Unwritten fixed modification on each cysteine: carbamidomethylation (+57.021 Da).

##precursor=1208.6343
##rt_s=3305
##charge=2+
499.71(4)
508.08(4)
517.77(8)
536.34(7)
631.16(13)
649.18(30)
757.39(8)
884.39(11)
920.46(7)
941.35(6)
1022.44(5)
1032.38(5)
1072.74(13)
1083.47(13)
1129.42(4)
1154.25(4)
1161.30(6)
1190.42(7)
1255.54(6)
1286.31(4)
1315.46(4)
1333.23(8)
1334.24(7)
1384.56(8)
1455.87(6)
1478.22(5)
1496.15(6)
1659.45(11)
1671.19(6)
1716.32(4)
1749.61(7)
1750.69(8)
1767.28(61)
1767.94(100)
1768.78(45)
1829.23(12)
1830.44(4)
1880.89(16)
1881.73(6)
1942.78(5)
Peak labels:
| m/z | ion |
|---|---|
| 508.08 | a_5 |
| 536.34 | b_5 |
| 631.16 | b_6-H2O |
| 649.18 | b_6 |
| 757.39 | y_7 |
| 884.39 | y_16++ |
| 920.46 | y_8 |
| 1022.44 | y_18++ |
| 1032.38 | b_10 |
| 1072.74 | y_19++ |
| 1083.47 | y_9 |
| 1129.42 | y_20++ |
| 1161.30 | b_11 |
| 1255.54 | y_11 |
| 1315.46 | b_13-H2O |
| 1333.23 | b_13 |
| 1334.24 | b_13 13C |
| 1384.56 | y_12 |
| 1455.87 | y_13 |
| 1659.45 | b_15 |
| 1749.61 | y_16-H2O |
| 1767.94 | y_16 |
| 1768.78 | y_16 13C |
| 1880.89 | y_17 |
| 1881.73 | y_17 13C |
| 1942.78 | b_18 |
Possible peptides:
- SAITYIPNTAETAYYGLLEGLR (prob. 90%)
Bonds covered: 12 of 21 | Source protein: Glutamine amidotransferase class-II (Amuc_0458, B2UNI4) | Protein positions: 361-382 | Neutral mass: 2415.254 Da

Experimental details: The sample under study is from Akkermansia muciniphila ATCC BAA-835. The study asks whether Akkermansia muciniphila can grow on human milk and degrade human milk oligosaccharides using its mucin-degrading enzymes. Label-free proteomics compared cells grown in basal medium with purified mucin (15 h) against cells grown with 10% human milk (48 h), with 4 biological replicates each and each gel lane cut into three slices. Experimental condition: strain: Muc T (ATCC BAA-835); material: cells; genotype: wild type; medium: basal medium with 0.5% purified mucin; time: 15 h. Enzyme used for proteolysis: trypsin. MS instrument: LTQ Orbitrap | fragmentation: CID. The fragment scans are low resolution (about ±0.5 m/z).